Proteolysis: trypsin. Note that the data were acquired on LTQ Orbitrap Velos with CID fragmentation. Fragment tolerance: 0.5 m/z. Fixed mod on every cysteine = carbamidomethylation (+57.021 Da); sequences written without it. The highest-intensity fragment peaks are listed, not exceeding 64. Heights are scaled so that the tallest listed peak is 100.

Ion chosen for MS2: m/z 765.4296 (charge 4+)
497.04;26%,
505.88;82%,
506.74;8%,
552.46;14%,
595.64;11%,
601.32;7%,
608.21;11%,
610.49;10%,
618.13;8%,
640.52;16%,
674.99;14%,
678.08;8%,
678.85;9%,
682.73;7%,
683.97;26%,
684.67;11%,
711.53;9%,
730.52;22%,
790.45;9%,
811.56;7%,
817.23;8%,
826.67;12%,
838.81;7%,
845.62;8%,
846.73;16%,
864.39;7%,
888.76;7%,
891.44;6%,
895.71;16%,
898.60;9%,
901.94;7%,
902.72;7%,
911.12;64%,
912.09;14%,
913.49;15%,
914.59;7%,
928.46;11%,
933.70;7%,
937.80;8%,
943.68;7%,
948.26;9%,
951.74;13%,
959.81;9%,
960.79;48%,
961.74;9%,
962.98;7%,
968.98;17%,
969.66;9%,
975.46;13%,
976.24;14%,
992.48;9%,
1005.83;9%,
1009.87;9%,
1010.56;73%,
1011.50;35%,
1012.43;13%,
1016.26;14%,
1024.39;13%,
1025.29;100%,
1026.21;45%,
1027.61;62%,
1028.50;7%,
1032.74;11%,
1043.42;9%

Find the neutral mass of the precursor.
The value is 3057.689 Da, the product of (m/z − 1.00728) and 4.

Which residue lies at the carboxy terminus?
Lysine, symbol K.

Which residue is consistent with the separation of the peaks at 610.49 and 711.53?
The gap amounts to 101.04; the matching residue is threonine (T) at residue mass 101.05.

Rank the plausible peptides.
MQIFVK(+8)TLTGK(+8)TITLEVEPSDTIENVK(+8)
Match confidence: high

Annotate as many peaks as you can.
505.88 -> y9^2, 601.32 -> b5-H2O, 610.49 -> y5, 711.53 -> y6, 846.73 -> b15^2, 898.60 -> y16^2, 911.12 -> b16^2, 913.49 -> y8, 914.59 -> y8 M+1, 960.79 -> b17^2, 969.66 -> b8, 1010.56 -> y9, 1011.50 -> y9 M+1, 1025.29 -> b18^2

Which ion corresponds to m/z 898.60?
m/z 898.60 is assigned as y16^2, that is, the last 16 residues (TITLEVEPSDTIENVK), charge 2+.